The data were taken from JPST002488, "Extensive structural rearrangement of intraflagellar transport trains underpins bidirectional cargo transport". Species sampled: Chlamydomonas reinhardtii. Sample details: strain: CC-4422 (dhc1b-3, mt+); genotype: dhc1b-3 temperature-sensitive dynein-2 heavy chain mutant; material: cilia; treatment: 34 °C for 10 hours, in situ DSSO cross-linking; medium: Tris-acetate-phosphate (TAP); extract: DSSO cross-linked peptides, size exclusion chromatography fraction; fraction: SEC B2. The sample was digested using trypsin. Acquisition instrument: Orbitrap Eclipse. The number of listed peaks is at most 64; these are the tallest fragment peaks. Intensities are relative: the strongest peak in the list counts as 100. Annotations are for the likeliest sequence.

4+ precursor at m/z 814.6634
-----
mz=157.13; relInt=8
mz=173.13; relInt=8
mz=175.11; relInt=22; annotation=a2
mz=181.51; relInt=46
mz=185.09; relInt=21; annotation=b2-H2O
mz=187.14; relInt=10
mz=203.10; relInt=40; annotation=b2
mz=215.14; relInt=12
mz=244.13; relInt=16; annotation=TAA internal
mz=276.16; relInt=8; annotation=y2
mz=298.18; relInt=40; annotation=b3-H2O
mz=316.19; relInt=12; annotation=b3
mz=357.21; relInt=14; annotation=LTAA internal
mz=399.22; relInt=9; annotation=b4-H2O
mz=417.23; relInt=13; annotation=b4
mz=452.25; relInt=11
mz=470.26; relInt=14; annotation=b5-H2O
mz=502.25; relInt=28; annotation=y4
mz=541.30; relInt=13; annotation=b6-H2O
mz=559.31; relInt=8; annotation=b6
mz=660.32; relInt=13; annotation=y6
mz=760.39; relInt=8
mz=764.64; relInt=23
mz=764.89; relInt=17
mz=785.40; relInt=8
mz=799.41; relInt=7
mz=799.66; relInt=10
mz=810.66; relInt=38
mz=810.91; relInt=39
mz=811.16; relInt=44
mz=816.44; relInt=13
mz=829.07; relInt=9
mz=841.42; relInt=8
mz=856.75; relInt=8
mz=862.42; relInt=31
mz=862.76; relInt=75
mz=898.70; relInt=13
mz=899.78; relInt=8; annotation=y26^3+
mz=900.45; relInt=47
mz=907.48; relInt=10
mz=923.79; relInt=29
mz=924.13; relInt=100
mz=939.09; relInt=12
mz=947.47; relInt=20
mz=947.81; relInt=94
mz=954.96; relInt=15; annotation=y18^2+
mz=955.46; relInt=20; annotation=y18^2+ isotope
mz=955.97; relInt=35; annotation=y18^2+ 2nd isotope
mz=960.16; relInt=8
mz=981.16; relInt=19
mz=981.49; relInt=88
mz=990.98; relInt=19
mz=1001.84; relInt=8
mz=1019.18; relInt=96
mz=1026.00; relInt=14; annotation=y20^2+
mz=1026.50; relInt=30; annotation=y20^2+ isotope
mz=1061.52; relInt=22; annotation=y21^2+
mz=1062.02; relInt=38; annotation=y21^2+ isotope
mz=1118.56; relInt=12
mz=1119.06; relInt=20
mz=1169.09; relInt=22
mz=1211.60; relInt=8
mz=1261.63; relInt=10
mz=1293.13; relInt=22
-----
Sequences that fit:
1. TTLTAAITM[Oxidation]TLAAAGGSVGKKYDEIDSAPEEK [0.90]
Modifications: oxidation on M9
Matched intensity: 29%
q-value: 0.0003
Source protein: Elongation factor Tu, chloroplastic (tufA, P17746)
Location: 26-57
Organism: Chlamydomonas reinhardtii
Neutral mass: 3254.624 Da